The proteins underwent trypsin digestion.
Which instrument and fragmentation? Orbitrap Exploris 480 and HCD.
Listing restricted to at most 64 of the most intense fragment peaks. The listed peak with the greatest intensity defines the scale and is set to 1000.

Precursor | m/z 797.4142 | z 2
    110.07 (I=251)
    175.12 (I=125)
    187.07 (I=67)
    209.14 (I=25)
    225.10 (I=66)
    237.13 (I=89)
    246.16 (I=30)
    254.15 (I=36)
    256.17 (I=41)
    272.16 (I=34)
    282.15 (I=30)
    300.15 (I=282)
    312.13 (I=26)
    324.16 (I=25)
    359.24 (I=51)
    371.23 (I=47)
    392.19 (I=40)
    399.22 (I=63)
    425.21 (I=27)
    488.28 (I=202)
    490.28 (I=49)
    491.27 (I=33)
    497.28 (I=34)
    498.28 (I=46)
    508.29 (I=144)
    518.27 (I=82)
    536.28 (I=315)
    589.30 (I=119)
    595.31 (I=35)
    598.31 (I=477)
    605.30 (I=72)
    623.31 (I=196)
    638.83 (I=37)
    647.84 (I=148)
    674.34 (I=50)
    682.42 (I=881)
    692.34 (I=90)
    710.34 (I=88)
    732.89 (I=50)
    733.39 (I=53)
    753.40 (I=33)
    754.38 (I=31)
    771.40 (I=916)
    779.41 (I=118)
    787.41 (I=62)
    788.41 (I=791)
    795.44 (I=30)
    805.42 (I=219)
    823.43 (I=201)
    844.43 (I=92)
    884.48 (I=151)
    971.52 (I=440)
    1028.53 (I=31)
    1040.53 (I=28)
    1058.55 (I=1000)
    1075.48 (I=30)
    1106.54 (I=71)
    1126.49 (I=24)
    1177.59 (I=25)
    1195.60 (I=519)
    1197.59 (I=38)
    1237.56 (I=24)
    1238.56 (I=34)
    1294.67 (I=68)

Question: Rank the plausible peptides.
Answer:
1. EGIVHSSIPADELAR (0.99)

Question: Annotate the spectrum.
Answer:
| m/z | ion |
|---|---|
| 110.07 | immonium H |
| 175.12 | y(1) |
| 187.07 | b(2) |
| 209.14 | int(VH-CO) |
| 225.10 | int(HS) |
| 237.13 | int(VH) |
| 246.16 | y(2) |
| 272.16 | a(3) |
| 282.15 | b(3)-H2O |
| 300.15 | b(3) |
| 312.13 | int(HSS) |
| 324.16 | int(VHS) |
| 359.24 | y(3) |
| 371.23 | a(4) |
| 399.22 | b(4) |
| 425.21 | int(HSSI) |
| 488.28 | y(4) |
| 508.29 | a(5) |
| 518.27 | b(5)-H2O |
| 536.28 | b(5) |
| 589.30 | y(11)-H2O 2+ |
| 595.31 | a(6) |
| 598.31 | y(11) 2+ |
| 605.30 | b(6)-H2O |
| 623.31 | b(6) |
| 638.83 | y(12)-H2O 2+ |
| 647.84 | y(12) 2+ |
| 692.34 | b(7)-H2O |
| 710.34 | b(7) |
| 732.89 | y(14) 2+ |
| 771.40 | y(7) |
| 788.41 | precursor-H2O 2+ |
| 805.42 | b(8)-H2O |
| 823.43 | b(8) |
| 884.48 | y(8) |
| 971.52 | y(9) |
| 1040.53 | y(10)-H2O |
| 1058.55 | y(10) |
| 1106.54 | b(11) |
| 1177.59 | y(11)-H2O |
| 1195.60 | y(11) |
| 1294.67 | y(12) |

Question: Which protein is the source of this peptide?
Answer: MIP18 family-like domain-containing protein (sufX, Q1MG58, Rhizobium johnstonii), residues 14 to 28 (other genes whose proteins hold it: 3).